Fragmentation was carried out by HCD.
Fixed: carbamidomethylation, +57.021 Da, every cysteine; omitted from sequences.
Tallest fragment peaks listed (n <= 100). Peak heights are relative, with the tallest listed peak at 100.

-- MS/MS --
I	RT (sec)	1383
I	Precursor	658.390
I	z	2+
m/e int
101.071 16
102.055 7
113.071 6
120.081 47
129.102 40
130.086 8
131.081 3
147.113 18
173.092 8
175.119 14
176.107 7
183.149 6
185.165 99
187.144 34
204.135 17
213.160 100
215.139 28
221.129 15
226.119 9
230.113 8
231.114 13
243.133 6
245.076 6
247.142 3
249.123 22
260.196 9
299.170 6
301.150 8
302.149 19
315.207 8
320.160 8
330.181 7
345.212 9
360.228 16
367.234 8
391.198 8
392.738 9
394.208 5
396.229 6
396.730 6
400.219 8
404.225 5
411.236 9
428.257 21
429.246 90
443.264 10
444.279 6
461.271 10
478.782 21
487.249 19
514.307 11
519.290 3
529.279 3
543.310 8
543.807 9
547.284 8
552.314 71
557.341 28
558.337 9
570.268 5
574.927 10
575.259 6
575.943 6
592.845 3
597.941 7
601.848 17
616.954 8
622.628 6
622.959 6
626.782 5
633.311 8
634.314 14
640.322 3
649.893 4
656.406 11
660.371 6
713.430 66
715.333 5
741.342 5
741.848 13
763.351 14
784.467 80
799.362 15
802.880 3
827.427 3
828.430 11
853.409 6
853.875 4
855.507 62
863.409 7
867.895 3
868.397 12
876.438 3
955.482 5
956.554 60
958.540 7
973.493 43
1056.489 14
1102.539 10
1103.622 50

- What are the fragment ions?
  - y1, 147.113
- y2, 204.135
- y4, 429.246
- y5, 557.341
- y6, 656.406
- y7, 713.430
- y8, 784.467
- y8++, 392.738
- y9, 855.507
- y9++, 428.257
- y10, 956.554
- y10++, 478.782
- y11, 1103.622
- y11++, 552.314
- y12++, 601.848
- b2, 213.160
- b3, 360.228
- b4, 461.271
- b7, 660.371
- y1-H2O, 129.102
- y1-NH3, 130.086
- y4-H2O, 411.236
- y11-H2O++, 543.310
- y12-H2O++, 592.845
- b4-H2O, 443.264
- b5-H2O, 514.307
- a2, 185.165
- internal TA, 173.092
- internal FT-CO, 221.129
- internal PQ, 226.119
- internal FT-H2O, 231.114
- internal VF, 247.142
- internal FT, 249.123
- internal AAGV, 299.170
- internal TAAG, 301.150
- internal FTA-H2O, 302.149
- internal FTA, 320.160
- internal FTAA, 391.198
- immonium Q, 101.071
- immonium F, 120.081
- y11-H2O++ isotope, 543.807

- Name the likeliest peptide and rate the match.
  LVFTAAGVKPQGK (99%)